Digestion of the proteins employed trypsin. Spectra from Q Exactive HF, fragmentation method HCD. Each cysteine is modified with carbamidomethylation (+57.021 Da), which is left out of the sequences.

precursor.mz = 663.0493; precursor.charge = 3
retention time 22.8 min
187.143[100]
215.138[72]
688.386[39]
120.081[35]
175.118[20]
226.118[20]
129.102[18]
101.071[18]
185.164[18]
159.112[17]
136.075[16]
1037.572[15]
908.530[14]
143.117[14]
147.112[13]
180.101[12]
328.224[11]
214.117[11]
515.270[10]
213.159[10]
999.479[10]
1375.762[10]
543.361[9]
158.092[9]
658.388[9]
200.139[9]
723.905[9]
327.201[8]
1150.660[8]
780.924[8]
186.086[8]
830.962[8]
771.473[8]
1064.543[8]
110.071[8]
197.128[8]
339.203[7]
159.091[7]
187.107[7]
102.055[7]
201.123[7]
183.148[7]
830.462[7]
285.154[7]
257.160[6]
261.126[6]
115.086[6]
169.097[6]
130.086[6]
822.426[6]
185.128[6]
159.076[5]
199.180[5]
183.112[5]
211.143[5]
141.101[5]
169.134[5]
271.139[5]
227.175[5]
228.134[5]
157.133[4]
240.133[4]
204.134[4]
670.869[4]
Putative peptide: TLIVNAPQIEHIDALLAR
Reliability: 0.99
Not ruled out: none in contention
PTMs: none
Chemical formula: C89H151N25O26
Calculated mass: 1986.1262 Da
Error: -0.1 ppm
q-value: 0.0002
Measured neutral mass: 1986.126 Da
Peak labels:
187.143[100] a2
215.138[72] b2
688.386[39] y12++
120.081[35] ?
175.118[20] y1
226.118[20] PQ internal
129.102[18] ?
101.071[18] Imm-Q
185.164[18] IV-CO internal
159.112[17] ?
136.075[16] ?
1037.572[15] y9
908.530[14] y8
143.117[14] ?
147.112[13] ?
180.101[12] ?
328.224[11] b3
214.117[11] VN internal
515.270[10] ?
213.159[10] IV internal
999.479[10] ?
1375.762[10] y12
543.361[9] y5
158.092[9] y1-NH3
658.388[9] y6
200.139[9] ?
723.905[9] y13++
327.201[8] IVN internal
1150.660[8] y10
780.924[8] y14++
186.086[8] NA internal
830.962[8] y15++ isotope
771.473[8] y7
1064.543[8] ?
110.071[8] Imm-H
197.128[8] b2-H2O
339.203[7] PQI internal
159.091[7] ?
187.107[7] ?
102.055[7] Imm-E
201.123[7] ?
183.148[7] ?
830.462[7] y15++
285.154[7] VNA internal
257.160[6] ?
261.126[6] ?
115.086[6] ?
169.097[6] AP internal
130.086[6] ?
822.426[6] ?
185.128[6] AL internal
159.076[5] ?
199.180[5] LI-CO internal
183.112[5] ?
211.143[5] ?
141.101[5] AP-CO internal
169.134[5] ?
271.139[5] ?
227.175[5] LI internal
228.134[5] ?
157.133[4] AL-CO internal
240.133[4] ?
204.134[4] ?
670.869[4] ?